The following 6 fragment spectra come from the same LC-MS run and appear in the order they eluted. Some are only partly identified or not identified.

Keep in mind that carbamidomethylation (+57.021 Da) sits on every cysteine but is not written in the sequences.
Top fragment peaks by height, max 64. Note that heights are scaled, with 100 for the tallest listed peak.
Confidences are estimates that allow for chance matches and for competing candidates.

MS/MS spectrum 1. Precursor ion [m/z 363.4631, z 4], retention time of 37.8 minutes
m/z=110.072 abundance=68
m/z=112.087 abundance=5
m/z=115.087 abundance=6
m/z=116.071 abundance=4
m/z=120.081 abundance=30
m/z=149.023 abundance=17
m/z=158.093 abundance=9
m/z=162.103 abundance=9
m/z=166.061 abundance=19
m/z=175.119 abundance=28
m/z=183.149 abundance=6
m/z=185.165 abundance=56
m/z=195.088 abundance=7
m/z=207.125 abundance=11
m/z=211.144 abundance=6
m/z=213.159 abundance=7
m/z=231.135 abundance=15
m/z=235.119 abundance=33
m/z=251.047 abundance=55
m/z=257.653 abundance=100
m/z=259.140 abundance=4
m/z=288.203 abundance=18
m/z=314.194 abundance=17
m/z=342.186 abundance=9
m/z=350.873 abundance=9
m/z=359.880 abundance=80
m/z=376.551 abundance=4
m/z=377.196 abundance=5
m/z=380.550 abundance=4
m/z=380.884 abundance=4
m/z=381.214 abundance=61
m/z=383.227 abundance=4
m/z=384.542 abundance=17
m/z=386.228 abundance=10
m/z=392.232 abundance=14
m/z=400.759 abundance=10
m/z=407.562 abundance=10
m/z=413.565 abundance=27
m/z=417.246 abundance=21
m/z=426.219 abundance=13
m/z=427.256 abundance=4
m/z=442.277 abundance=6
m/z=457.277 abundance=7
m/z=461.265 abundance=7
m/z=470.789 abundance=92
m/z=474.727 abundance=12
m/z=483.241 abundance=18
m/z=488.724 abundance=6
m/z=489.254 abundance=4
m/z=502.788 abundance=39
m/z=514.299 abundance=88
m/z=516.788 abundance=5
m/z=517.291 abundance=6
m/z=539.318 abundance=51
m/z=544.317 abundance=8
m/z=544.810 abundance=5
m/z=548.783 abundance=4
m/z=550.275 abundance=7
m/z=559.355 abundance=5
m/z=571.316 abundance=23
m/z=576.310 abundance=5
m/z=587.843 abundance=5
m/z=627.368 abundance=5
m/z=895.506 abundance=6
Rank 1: VLPHGM(+15.99)GR(+28.03)GLLTR
Confidence: strong
Lower-ranked matches: none close
Calculated mass: 1449.8238 Da
Mass error: -0.4 ppm
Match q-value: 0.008
Taxon: Homo sapiens
Neutral mass: 1449.823 Da
Assigned peaks:
- y1, 175.12
- y5, 559.36
- y7++, 400.76
- y9++, 502.79
- y10++, 571.32
- y10+++, 381.21
- y11+++, 413.57
- b2, 213.16
- y1-NH3, 158.09
- y2-NH3, 259.14
- y9-CH4SO++, 470.79
- y10-CH4SO++, 539.32
- a2, 185.17
- imm H, 110.07
- imm R-NH3, 112.09

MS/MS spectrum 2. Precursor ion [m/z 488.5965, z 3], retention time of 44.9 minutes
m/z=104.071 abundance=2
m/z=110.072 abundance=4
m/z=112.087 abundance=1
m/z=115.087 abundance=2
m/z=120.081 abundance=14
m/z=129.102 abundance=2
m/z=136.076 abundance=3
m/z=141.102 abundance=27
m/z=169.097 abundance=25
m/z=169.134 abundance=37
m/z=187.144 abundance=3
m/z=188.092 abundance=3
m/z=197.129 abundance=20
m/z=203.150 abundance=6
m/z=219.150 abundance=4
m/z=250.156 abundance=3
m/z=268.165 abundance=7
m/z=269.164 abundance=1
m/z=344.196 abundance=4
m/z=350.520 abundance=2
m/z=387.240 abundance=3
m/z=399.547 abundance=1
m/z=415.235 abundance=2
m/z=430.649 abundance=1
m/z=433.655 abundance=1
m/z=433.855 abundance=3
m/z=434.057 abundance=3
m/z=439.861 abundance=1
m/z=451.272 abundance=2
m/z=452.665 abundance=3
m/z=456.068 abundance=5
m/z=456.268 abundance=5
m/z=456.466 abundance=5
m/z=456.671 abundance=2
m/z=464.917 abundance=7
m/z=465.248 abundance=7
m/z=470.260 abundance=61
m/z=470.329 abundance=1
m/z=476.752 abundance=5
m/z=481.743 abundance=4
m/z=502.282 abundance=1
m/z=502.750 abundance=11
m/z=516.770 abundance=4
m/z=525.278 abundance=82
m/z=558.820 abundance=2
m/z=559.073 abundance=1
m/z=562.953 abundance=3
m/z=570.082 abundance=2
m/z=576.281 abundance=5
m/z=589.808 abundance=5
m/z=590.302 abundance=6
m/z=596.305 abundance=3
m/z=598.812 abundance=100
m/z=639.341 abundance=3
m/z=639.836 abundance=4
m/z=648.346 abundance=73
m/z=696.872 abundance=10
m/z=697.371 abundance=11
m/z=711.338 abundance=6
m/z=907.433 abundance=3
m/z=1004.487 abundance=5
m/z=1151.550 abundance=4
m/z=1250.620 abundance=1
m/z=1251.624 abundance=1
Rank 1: APVFPGR(+28.03)GSYSNR(+28.03)
Confidence: strong
Lower-ranked matches: none close
Calculated mass: 1462.7681 Da
Mass error: -0.3 ppm
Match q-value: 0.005
Taxon: Homo sapiens
Neutral mass: 1462.768 Da
Assigned peaks:
- y1, 203.15
- y6, 711.34
- y8++, 476.75
- y9++, 525.28
- y10++, 598.81
- y10+++, 399.55
- y11++, 648.35
- y12++, 696.87
- y12+++, 464.92
- b2, 169.10
- b3, 268.17
- b4, 415.24
- y10-H2O++, 589.81
- y10-NH3++, 590.30
- y11-H2O++, 639.34
- y11-NH3++, 639.84
- b3-H2O, 250.16
- a2, 141.10
- a4, 387.24
- internal-PV-CO, 169.13
- internal-PV, 197.13
- internal-PVF, 344.20
- imm F, 120.08
- imm Y, 136.08
- y12+++ iso1, 465.25
- y12++ iso1, 697.37

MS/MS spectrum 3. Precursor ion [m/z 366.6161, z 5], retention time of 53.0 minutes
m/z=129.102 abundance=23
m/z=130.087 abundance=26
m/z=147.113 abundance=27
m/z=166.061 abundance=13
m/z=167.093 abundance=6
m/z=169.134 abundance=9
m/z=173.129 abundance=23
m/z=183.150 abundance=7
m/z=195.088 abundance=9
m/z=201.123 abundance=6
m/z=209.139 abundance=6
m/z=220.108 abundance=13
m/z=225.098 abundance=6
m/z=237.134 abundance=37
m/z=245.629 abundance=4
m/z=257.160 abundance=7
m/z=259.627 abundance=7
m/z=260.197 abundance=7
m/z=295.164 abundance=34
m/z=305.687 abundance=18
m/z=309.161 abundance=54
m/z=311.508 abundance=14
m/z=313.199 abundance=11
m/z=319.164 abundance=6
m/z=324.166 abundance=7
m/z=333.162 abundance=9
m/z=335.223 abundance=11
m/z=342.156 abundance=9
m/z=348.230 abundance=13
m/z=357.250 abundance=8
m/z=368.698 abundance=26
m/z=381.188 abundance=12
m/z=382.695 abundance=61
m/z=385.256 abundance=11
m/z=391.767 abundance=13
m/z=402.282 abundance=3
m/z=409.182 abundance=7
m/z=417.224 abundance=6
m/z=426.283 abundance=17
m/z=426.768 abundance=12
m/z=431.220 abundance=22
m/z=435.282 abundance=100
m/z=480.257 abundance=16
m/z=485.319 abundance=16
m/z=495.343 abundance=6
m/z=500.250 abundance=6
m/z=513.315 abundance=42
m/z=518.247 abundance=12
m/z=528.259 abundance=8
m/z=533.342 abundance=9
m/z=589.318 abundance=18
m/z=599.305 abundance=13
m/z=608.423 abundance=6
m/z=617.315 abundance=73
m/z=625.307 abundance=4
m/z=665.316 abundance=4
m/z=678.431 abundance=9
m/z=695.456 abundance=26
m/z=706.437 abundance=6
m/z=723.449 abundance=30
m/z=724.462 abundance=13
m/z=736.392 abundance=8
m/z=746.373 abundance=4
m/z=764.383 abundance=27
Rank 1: VHSVGHFPVSIR(+28.03)QPLK
Confidence: strong
Lower-ranked matches: none close
Calculated mass: 1828.0472 Da
Mass error: -1.7 ppm
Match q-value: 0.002
Taxon: Homo sapiens
Neutral mass: 1828.044 Da
Assigned peaks:
- y1, 147.11
- y2, 260.20
- y3, 357.25
- y5++, 335.22
- y6++, 391.77
- y7++, 435.28
- y9++, 533.34
- b2, 237.13
- b3, 324.17
- b5, 480.26
- b6, 617.32
- b6++, 309.16
- b7, 764.38
- b7++, 382.70
- b8++, 431.22
- y1-H2O, 129.10
- y1-NH3, 130.09
- y7-NH3++, 426.77
- b6-H2O, 599.31
- b7-H2O, 746.37
- a2, 209.14
- a6, 589.32
- a7, 736.39
- internal-GH-CO, 167.09
- internal-SI-CO, 173.13
- internal-GH, 195.09
- internal-SI, 201.12
- internal-HS, 225.10
- internal-R(+28.03)Q, 313.20
- internal-GHF, 342.16
- internal-HSVG, 381.19
- internal-SIR(+28.03), 385.26
- internal-IR(+28.03)Q, 426.28
- internal-SIR(+28.03)Q, 513.32

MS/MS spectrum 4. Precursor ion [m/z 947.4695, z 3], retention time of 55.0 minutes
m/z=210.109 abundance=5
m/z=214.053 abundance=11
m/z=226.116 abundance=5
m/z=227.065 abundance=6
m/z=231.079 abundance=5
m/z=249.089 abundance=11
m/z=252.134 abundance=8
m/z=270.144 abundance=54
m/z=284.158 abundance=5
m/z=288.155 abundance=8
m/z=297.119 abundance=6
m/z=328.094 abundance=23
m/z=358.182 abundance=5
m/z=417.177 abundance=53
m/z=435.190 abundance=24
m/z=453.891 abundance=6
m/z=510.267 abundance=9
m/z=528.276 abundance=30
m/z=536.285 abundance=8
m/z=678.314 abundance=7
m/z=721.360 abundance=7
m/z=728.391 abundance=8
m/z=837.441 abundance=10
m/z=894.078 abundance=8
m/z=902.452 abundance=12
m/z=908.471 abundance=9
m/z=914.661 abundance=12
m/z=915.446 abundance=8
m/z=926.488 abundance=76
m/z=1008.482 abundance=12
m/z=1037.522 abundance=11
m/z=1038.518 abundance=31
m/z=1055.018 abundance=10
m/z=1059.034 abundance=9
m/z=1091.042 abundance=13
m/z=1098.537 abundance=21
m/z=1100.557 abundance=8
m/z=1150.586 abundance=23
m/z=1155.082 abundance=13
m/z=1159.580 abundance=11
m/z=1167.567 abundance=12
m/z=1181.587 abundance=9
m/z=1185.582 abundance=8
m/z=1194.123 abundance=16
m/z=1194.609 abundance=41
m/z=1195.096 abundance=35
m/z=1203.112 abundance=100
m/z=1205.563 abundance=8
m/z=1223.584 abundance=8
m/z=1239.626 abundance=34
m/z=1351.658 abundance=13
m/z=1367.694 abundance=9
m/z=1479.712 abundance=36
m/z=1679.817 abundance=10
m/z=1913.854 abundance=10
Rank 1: VSTM(+15.99)PLSTSSHSLQQGQQPTSLHTTVA at M+1
Confidence: strong
Lower-ranked matches: none close
Calculated mass: 2838.3818 Da
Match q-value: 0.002
Taxon: Homo sapiens
Neutral mass: 2839.387 Da (M+1 peak)
Assigned peaks:
- y5, 528.28
- y7, 728.39
- y9, 926.49
- y12, 1239.63
- y13, 1367.69
- y23++, 1203.11
- b3, 288.16
- b4, 435.19
- y5-H2O, 510.27
- y10-NH3, 1037.52
- b3-H2O, 270.14
- b4-H2O, 417.18
- b12-CH4SO, 1167.57
- internal-QP, 226.12
- internal-TM(+15.99)-H2O, 231.08
- internal-TM(+15.99), 249.09
- internal-PTSLH, 536.29
- y10-NH3 iso1, 1038.52

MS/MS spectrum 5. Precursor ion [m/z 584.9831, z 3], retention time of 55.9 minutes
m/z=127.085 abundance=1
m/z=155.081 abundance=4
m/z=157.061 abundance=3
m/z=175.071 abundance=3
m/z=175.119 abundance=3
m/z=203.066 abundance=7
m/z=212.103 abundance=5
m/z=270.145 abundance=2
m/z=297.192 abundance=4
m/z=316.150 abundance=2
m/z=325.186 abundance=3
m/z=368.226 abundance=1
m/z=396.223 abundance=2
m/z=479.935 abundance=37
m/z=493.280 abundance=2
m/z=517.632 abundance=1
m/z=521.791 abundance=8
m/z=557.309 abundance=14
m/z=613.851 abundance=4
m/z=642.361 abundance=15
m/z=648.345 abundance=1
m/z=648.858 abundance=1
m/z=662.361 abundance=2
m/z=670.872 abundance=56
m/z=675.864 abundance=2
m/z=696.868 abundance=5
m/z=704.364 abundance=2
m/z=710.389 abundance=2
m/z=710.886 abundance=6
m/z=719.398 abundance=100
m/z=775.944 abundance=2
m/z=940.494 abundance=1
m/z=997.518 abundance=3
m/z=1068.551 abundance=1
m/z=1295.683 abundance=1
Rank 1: SDLPGGLAGPR(+28.03)GGLNTSR
Confidence: strong
Lower-ranked matches: none close
Calculated mass: 1751.9278 Da
Mass error: -0.2 ppm
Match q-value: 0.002
Taxon: Homo sapiens
Neutral mass: 1751.927 Da
Assigned peaks:
- y1, 175.12
- y7, 704.36
- y9++, 493.28
- y10++, 521.79
- y11++, 557.31
- y12++, 613.85
- y13++, 642.36
- y14++, 670.87
- y15++, 719.40
- y15+++, 479.94
- y16++, 775.94
- y16+++, 517.63
- b2, 203.07
- b3, 316.15
- y14-NH3++, 662.36
- y15-H2O++, 710.39
- y15-NH3++, 710.89
- a2, 175.07
- internal-PG-CO, 127.09
- internal-PG, 155.08
- internal-PGG, 212.10
- internal-LPGG, 325.19
- internal-PGGLA, 396.22

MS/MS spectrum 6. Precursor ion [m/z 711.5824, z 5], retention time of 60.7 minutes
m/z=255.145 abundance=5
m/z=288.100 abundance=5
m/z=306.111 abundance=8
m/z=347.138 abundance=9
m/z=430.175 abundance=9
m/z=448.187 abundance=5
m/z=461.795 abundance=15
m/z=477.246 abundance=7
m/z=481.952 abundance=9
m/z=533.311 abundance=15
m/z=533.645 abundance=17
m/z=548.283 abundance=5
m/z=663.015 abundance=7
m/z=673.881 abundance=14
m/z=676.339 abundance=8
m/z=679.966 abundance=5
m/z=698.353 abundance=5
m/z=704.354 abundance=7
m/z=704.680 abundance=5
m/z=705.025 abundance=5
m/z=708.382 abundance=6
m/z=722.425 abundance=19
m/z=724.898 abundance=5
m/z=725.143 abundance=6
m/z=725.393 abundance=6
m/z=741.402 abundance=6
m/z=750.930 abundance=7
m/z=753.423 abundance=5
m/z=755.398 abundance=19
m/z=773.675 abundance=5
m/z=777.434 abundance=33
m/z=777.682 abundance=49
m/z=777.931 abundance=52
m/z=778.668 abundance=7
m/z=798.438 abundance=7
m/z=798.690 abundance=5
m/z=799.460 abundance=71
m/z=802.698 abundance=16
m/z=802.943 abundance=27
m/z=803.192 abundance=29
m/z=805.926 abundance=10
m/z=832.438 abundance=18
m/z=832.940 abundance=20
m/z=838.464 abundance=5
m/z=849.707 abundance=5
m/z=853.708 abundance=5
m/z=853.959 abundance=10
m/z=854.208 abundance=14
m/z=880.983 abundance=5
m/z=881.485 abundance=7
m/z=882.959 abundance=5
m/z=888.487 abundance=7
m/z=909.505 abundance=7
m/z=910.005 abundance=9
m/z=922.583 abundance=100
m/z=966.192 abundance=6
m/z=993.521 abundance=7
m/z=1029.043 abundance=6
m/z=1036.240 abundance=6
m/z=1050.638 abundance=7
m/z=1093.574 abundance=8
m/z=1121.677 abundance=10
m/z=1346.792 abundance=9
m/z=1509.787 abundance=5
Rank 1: AAGM(+15.99)TPLYAGQR(+28.03)LPQHGYPGPPQAQPLPR(+28.03)QGVK
Confidence: very weak
Lower-ranked matches: none close
Neutral mass: 3552.876 Da
Assigned peaks:
- y8, 922.58
- y8++, 461.80
- y9, 1050.64
- y10, 1121.68
- y12, 1346.79
- y13++, 722.43
- y13+++, 481.95
- y14++, 750.93
- y15++, 799.46
- y15+++, 533.31
- y17++, 909.51
- y26+++, 966.19
- y28+++, 1036.24
- b4, 347.14
- b5, 448.19
- b20+++, 704.35
- b5-H2O, 430.18
- internal-GM(+15.99)T-H2O, 288.10
- internal-GM(+15.99)T, 306.11
- internal-PGPPQ, 477.25
- internal-PGPPQA, 548.28
- y15+++ iso1, 533.65
- y17++ iso1, 910.01

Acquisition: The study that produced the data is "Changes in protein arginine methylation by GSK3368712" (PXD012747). Species sampled: Homo sapiens. Peptides were produced with trypsin as the protease. The spectra were recorded with HCD fragmentation.